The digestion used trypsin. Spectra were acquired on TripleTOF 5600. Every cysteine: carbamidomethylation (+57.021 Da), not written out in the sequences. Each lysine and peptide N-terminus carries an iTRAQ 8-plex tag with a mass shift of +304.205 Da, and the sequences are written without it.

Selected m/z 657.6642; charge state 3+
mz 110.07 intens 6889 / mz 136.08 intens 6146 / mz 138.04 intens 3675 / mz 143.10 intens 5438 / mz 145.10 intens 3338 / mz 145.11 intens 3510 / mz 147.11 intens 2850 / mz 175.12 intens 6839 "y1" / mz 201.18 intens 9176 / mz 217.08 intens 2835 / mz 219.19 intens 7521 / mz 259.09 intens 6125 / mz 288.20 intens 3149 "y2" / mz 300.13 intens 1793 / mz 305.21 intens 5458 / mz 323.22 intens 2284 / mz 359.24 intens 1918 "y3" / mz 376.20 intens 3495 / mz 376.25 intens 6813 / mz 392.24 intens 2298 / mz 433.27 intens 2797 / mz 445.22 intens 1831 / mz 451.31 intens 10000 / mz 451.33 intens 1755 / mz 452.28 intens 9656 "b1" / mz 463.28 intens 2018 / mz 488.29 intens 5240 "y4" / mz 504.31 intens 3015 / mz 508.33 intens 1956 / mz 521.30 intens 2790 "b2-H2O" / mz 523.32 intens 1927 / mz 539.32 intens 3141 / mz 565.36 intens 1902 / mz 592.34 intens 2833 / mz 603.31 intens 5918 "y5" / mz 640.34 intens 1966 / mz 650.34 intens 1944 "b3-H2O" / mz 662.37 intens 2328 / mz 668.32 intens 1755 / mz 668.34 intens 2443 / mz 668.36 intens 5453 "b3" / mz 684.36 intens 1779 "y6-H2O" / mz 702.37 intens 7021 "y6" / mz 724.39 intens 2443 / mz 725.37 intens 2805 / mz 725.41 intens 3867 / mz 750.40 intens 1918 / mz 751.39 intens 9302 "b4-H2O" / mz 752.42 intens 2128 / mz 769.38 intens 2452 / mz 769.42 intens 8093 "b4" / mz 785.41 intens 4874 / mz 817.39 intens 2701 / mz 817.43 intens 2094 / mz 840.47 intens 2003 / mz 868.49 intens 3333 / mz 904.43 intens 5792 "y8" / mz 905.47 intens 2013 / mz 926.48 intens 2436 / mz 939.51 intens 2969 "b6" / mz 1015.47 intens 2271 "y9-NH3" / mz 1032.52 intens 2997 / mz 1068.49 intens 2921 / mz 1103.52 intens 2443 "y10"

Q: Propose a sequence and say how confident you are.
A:
* FSETVAQSDVDEALR (99%)

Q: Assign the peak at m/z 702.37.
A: Ion: y6. m/z: 702.37. Corresponds to the last 6 residues (VDEALR), charge 1+.